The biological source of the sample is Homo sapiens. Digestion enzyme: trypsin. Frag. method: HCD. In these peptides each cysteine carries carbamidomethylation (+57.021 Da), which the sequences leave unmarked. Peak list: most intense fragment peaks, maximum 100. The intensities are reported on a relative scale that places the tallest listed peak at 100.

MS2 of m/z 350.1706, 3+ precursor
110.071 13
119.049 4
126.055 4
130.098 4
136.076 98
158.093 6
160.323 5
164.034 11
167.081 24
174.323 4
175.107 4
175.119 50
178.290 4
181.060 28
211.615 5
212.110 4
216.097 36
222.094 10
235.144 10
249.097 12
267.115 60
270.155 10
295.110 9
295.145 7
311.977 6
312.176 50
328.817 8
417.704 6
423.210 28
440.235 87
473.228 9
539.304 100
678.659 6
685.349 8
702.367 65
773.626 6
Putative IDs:
1. SQMYVQHR (very high)
Precursor error: -1.9 ppm
Matched intensity: 77%
Protein match: Hyaluronidase-1 (HYAL1, Q12794)
Species: Homo sapiens
Peak annotations: 175.119 is y1 | 312.176 is y2 | 440.235 is y3 | 539.304 is y4 | 270.155 is y4^2 | 702.367 is y5 | 216.097 is b2 | 158.093 is y1-NH3 | 423.210 is y3-NH3 | 212.110 is y3-NH3^2 | 267.115 is MY-CO internal | 295.110 is MY internal | 110.071 is imm. H | 136.076 is imm. Y